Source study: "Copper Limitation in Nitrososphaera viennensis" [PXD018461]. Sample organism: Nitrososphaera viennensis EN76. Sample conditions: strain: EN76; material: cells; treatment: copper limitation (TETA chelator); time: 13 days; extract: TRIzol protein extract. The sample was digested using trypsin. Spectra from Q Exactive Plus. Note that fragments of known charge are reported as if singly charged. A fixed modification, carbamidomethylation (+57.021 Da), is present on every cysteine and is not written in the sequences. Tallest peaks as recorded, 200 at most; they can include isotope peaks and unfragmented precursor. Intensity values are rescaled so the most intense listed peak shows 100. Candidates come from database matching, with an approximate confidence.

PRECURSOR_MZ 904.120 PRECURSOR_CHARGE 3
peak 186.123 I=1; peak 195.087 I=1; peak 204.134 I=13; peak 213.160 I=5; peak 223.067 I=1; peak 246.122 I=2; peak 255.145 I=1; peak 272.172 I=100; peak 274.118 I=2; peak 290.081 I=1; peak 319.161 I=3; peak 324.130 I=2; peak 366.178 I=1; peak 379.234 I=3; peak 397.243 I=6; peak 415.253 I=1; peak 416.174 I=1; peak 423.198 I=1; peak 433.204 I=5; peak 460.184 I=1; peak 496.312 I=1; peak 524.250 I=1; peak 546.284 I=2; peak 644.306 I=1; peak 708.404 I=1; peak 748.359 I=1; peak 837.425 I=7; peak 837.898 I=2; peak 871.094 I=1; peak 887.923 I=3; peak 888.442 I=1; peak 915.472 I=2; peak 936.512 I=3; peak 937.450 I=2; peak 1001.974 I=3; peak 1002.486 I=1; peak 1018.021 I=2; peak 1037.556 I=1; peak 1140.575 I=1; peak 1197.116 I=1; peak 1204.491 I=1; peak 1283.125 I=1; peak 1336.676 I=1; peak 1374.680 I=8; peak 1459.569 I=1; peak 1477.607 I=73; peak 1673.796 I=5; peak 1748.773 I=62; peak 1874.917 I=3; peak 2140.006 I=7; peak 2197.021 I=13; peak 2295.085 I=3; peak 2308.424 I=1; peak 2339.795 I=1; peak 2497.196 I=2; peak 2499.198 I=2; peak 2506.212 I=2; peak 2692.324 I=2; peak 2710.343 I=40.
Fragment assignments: 204.134 y2, 319.161 y3, 433.204 y4, 546.284 y5, 748.359 y7, 1374.680 y13, 1673.796 y16, 887.923 y17(2+), 937.450 y18(2+), 1001.974 y19(2+), 2140.006 y20, 2197.021 y21, 871.094 y25(3+), 213.160 b2, 415.253 b4, 708.404 b7, 936.512 b9, 1037.556 b10, 1336.676 b13, 186.123 y2-H2O, 416.174 y4-NH3, 397.243 b4-H2O, 496.312 b5-H2O, 2710.343 prec, 324.130 int(GHE), 366.178 int(HEV), 423.198 int(VGHE)
Possible sequences:
#1 VLTTVGHEVTPSDNGREGLAMINDGK | 90%
Modified residues: none | Calculated mass: 2709.3392 Da | Intensity explained: 32% | Bonds covered: 15 of 25 | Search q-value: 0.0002 | Taxon: Nitrososphaera viennensis